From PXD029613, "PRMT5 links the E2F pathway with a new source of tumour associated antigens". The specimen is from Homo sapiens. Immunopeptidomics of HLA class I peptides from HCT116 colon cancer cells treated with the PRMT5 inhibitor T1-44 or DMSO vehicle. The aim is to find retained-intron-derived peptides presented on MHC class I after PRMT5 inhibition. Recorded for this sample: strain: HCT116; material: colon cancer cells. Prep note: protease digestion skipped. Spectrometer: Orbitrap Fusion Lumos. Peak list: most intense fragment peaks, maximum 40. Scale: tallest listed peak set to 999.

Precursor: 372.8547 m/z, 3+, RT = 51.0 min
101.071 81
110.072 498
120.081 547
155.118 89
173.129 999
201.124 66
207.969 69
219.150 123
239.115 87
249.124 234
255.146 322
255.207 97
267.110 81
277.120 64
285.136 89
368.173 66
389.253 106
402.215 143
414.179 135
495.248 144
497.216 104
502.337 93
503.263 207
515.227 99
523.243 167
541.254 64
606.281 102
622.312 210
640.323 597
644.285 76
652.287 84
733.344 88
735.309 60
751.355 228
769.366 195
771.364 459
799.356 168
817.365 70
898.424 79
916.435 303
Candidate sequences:
* TVFEHTFHV | 0.99
Cleavages seen: 6 of 8
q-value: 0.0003
Source protein: Glycine--tRNA ligase (GARS1, P41250)
Residues: 587-595
Species: Homo sapiens
Measured neutral mass: 1115.542 Da
Stretches of unproven order: T1-V2, H8-V9
Annotated peaks: 110.072 imm H, 120.081 imm F, 173.129 a2, 201.124 b2, 239.115 internal HT, 249.124 internal TF, 255.146 y2, 267.110 internal EH, 277.120 internal FE, 285.136 internal FH, 402.215 y3, 414.179 internal FEH, 503.263 y4, 515.227 internal FEHT, 523.243 internal HTFH, 622.312 y5-H2O, 640.323 y5, 751.355 y6-H2O, 769.366 y6, 898.424 y7-H2O, 916.435 y7